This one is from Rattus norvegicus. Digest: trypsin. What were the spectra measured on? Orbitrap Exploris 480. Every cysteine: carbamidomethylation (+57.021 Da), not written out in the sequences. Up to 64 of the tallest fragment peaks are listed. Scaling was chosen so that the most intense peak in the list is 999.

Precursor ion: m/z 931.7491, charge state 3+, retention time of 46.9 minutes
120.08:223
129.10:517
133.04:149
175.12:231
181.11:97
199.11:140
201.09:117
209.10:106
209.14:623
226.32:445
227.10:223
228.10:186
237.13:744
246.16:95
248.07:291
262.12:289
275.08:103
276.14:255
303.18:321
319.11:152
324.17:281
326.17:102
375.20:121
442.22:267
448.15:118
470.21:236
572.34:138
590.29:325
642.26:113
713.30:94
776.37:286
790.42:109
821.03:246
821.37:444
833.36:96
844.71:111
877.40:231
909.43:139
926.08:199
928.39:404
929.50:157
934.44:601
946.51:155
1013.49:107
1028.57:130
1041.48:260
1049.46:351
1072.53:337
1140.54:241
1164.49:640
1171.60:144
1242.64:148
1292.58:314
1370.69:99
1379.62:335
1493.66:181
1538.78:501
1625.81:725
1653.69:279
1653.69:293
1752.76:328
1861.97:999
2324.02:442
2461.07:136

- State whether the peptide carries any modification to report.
  The answer is no.

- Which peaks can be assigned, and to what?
  120.08 [imm. F], 133.04 [imm. C(cam)], 175.12 [y1], 262.12 [b2], 303.18 [y2], 442.22 [a4], 470.21 [b4], 590.29 [y5], 642.26 [b6], 713.30 [b7], 776.37 [y6], 821.03 [y22+++], 821.37 [y22+++ M+1], 844.71 [y23+++], 926.08 [parent-NH3+++], 928.39 [b9], 934.44 [y8], 1013.49 [a10], 1041.48 [b10], 1049.46 [y9], 1140.54 [b11], 1164.49 [y10], 1292.58 [y11], 1379.62 [y12], 1493.66 [y13], 1653.69 [y14], 1752.76 [y15], 2324.02 [y21], 2461.07 [y22]

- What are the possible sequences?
  FNAHGDANTIVCNSKDDGTWGTEQR
Match probability: 0.99
Other possibilities: none in contention
Further peaks fit a co-eluting peptide: HVSPAGAAVGVPLSEDEAR, 2+, precursor 931.47. Ions: 237.13 [b2], 246.16 [y2], 324.17 [b3], 375.20 [y3], 790.42 [b9], 946.51 [b11], 1072.53 [y10], 1171.60 [y11], 1242.64 [y12], 1370.69 [y14], 1538.78 [y16], 1625.81 [y17]